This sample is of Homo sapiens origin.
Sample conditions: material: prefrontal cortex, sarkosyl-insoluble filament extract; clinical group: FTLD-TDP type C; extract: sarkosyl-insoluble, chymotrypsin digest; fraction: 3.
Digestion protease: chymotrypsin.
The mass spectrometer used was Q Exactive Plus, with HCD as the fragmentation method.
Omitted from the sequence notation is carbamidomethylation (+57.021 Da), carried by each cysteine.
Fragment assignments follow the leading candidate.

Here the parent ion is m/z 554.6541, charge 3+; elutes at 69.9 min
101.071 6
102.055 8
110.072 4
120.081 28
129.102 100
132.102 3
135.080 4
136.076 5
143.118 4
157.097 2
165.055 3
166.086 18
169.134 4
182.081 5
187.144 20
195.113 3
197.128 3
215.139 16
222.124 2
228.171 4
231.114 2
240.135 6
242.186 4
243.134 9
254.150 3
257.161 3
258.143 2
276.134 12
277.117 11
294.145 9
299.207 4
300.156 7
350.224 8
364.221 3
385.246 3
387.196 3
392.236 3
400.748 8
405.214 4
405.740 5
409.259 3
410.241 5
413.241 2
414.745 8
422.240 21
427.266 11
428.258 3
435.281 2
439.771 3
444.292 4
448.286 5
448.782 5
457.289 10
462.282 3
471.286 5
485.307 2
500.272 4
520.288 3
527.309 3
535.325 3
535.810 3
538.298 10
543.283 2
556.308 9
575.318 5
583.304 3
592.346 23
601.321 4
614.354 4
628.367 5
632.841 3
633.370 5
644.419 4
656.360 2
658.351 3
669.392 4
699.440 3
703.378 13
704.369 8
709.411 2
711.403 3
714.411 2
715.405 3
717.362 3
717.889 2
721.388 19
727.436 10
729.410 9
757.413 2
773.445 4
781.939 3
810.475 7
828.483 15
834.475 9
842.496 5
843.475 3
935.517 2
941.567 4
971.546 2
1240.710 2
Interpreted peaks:
101.07 → imm Q
102.06 → imm E
120.08 → imm F
166.09 → y1
228.17 → b2
276.13 → y2-H2O
277.12 → y2-NH3
294.15 → y2
299.21 → internal GIK
300.16 → internal LEG
364.22 → b6++
405.21 → y3-NH3
405.74 → b7-H2O++
413.24 → internal LEGI
414.75 → b7++
422.24 → y3
427.27 → internal GIKQ
462.28 → b8-H2O++
471.29 → b8++
485.31 → b4
500.27 → internal KEEL
535.33 → y4
535.81 → b9++
575.32 → y5-NH3
592.35 → y5
614.35 → b5
699.44 → a6
703.38 → y6-H2O
717.89 → y12++
721.39 → y6
727.44 → b6
781.94 → y13++
810.48 → b7-H2O
828.48 → b7
834.48 → y7
935.52 → y8
941.57 → b8
1240.71 → b11
Proposed peptides:
1) VKKEELTLEGIKQF - almost certain
PTMs: none
Elemental formula: C76H128N18O23
Calculated mass: 1660.9400 Da
Backbone bonds with an ion: 12 of 13
Protein's organism: Homo sapiens
Measured neutral mass: 1660.940 Da
Order not shown by the fragments: K3-E4